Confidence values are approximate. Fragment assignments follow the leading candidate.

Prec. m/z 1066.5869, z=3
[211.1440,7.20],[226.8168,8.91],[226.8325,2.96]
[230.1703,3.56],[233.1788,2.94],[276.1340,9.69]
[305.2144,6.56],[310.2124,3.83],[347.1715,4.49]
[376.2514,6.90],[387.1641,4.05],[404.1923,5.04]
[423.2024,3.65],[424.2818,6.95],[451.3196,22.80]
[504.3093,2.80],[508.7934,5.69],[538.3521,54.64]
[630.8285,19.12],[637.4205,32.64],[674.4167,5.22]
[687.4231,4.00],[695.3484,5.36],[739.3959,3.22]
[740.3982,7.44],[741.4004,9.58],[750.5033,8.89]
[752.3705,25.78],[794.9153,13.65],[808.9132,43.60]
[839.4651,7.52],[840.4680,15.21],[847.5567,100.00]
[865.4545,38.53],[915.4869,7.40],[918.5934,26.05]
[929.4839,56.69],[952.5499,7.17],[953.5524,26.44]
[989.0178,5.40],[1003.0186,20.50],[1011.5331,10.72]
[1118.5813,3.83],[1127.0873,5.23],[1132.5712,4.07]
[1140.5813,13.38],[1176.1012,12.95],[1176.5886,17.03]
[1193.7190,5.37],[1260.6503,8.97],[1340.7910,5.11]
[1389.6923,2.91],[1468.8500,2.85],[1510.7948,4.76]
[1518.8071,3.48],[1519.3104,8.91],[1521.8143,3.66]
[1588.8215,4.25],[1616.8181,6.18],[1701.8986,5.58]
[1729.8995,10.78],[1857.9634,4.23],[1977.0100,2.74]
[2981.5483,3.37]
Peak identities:
y1 +K[TMTpro] 451.3196
y2 +S 538.3521
y3 +V 637.4205
y4 +L 750.5033
y5 +P 847.5567
y5^2 424.2818
y6 +A 918.5934
y8 +QF 1193.7190
y9 +F 1340.7910
y10 +Q 1468.8500
b1 +[TMTpro]-A 376.2514
b3 +GA 504.3093
b5 +GI 674.4167
b8^2 +ARD 508.7934
b10 +ED 1260.6503
b10^2 630.8285
b11 +E 1389.6923
b11^2 695.3484
b12^2 +N 752.3705
b13 +L 1616.8181
b13^2 808.9132
b14 +I 1729.8995
b14^2 865.4545
b15 +Q 1857.9634
b15^2 929.4839
b16^2 +F 1003.0186
b18^2 +QF 1140.5813
b19^2 +A 1176.1012
a13 1588.8215
a14 1701.8986
internal PL 211.1440
internal QF 276.1340
internal PLV 310.2124
internal QFA 347.1715
internal QFQ 404.1923
internal FQF 423.2024
intact tag 305.2144
Leading candidate: [TMTpro]-AGAGIARDEDENLIQFQFAPLVSK[TMTpro] (confident)
Mods: a TMTpro tag on the N-terminus and a TMTpro tag on K24 | Molecular formula: C131[13C]14H231N33[15N]4O43 | Error: +0.3 ppm | Share of listed intensity explained: 75% | Protein's organism: Bdellovibrio bacteriovorus

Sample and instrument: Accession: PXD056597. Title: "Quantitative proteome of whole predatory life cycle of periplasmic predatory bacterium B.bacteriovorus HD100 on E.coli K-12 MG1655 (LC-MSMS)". Taxonomy: Bdellovibrio bacteriovorus HD100. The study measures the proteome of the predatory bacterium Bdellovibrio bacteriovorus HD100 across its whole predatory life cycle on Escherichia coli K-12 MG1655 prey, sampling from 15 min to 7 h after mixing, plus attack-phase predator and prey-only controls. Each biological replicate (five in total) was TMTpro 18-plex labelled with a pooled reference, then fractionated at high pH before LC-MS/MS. Proteins were digested with trypsin. These spectra were measured on Orbitrap Fusion Lumos.